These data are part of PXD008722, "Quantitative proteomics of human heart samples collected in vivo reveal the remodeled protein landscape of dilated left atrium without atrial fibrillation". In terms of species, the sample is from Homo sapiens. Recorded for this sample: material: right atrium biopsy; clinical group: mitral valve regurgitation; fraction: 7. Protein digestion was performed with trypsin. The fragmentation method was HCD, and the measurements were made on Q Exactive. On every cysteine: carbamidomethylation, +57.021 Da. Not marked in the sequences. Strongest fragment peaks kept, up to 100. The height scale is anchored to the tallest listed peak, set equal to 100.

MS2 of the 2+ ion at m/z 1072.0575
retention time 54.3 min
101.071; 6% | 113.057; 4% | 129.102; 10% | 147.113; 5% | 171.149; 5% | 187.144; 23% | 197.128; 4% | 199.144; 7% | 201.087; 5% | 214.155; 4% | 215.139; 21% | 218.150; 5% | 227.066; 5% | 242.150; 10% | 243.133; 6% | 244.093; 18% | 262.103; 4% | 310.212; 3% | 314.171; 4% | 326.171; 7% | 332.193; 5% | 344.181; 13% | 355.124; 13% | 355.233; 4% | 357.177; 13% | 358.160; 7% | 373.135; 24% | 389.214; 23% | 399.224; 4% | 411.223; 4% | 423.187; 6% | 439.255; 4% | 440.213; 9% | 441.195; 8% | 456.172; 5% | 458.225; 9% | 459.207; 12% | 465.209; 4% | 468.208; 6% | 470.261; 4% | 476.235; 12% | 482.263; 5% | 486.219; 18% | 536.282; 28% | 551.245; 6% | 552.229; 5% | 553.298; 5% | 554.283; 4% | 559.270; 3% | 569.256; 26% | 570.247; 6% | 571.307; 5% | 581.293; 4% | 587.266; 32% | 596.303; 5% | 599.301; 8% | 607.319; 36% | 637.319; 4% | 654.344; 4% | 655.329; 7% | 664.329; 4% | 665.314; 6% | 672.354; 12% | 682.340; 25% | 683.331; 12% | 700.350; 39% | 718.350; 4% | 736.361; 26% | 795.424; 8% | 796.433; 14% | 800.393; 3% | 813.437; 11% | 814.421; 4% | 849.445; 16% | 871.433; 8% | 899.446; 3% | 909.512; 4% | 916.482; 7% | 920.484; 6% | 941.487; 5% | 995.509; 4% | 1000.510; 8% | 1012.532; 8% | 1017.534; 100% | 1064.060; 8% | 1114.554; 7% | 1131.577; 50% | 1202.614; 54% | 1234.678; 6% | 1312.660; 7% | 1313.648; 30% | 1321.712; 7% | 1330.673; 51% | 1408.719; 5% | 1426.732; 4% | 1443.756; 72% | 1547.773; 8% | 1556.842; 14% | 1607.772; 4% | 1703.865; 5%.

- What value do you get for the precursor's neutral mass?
  Neutral mass: 2142.100 Da; formula: (m/z − 1.00728) × 2.

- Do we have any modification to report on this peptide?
  None to report.

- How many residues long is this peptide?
  Length: 20 residues.

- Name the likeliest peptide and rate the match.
  TLEDQIIQANPALEAFGNAK (prob. 0.99)

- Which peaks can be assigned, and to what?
  imm. Q (101.07); y_1-H2O (129.10); y_1 (147.11); a_2 (187.14); b_2-H2O (197.13); EA internal (201.09); QI-CO internal (214.16); b_2 (215.14); y_2 (218.15); QI internal (242.15); LE internal (243.13); DQ internal (244.09); ALE internal (314.17); b_3-H2O (326.17); y_3 (332.19); b_3 (344.18); EDQ-H2O internal (355.12); QII internal (355.23); DQI internal (357.18); LED internal (358.16); EDQ internal (373.14); y_4 (389.21); PALE internal (411.22); b_4-H2O (441.20); b_4 (459.21); DQII internal (470.26); PALEA internal (482.26); LEDQ internal (486.22); y_5 (536.28); a_5 (559.27); b_5-H2O (569.26); b_5 (587.27); y_6 (607.32); a_6 (672.35); b_6-H2O (682.34); b_6 (700.35); y_7-H2O (718.35); y_7 (736.36); b_7-H2O (795.42); b_7 (813.44); y_8 (849.45); y_9 (920.48); b_8 (941.49); b_9-NH3 (995.51); y_10-NH3 (1000.51); b_9 (1012.53); y_10 (1017.53); y_11-NH3 (1114.55); y_11 (1131.58); y_12 (1202.61); y_13-H2O (1312.66); y_13-NH3 (1313.65); y_13 (1330.67); y_14-NH3 (1426.73); y_14 (1443.76); y_15 (1556.84)

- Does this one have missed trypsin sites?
  No site was missed.

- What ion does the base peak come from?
  m/z 1017.534: y_10, the last 10 residues (PALEAFGNAK), charge 1+.

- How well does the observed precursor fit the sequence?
  Theoretical m/z = 1072.0551, thus error = +2.2 ppm.

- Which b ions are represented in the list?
  b2, b3, b4, b5, b6, b7, b8 and b9.